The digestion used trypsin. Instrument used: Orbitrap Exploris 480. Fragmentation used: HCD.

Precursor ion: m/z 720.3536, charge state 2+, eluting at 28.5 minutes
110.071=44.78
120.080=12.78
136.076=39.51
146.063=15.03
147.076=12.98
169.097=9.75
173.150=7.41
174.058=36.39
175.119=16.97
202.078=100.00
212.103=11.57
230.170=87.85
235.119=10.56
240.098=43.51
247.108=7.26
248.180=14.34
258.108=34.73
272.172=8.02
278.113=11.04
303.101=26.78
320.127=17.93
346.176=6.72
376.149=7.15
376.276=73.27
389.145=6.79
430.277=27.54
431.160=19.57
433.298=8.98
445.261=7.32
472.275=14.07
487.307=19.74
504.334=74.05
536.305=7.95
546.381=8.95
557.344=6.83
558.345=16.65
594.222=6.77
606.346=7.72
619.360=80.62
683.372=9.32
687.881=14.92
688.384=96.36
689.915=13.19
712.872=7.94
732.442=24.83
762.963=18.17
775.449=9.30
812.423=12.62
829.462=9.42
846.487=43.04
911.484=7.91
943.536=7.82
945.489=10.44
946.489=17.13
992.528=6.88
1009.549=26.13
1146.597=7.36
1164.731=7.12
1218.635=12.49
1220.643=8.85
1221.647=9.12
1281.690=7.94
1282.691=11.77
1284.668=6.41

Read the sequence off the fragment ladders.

For precursor m/z 720.3536 and charge 2+: neutral mass 1438.693 Da.

y series (read from the C-terminus; start 19.018, water plus a proton):
y1 376.276: +357.258 = K(+229.16)
y2 504.334: +128.058 = Q
y3 619.360: +115.026 = D
y4 732.442: +113.082 = L/I
y5 846.487: +114.045 = N
y6 1009.549: +163.062 = Y
Last y ion to whole peptide (MH+): 430.15 = an unresolved gap

For the b series, read from the N-terminus and start from a proton (1.007):
b1 174.058: +173.051 = M with the terminal +42.01
b2 303.101: +129.043 = E
b3 431.160: +128.059 = Q
b4 594.222: +163.062 = Y

matched_peptide = [Acetyl]-MEQYNIDQK[TMT6plex]; calculated_mass = 1438.697 Da. The ladders do not distinguish L from I.

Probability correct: 0.99
Assignments:
| m/z | ion |
|---|---|
| 230.170 | intact tag |
| 619.360 | y3 |
| 504.334 | y2 |
| 376.276 | y1 |
| 846.487 | y5 |
| 136.076 | imm Y |
| 174.058 | b1 |
| 303.101 | b2 |
| 1009.549 | y6 |
| 732.442 | y4 |
| 487.307 | y2-17 |
| 431.160 | b3 |
| 146.063 | a1 |
| 829.462 | y5-17 |
| 992.528 | y6-17 |
| 594.222 | b4 |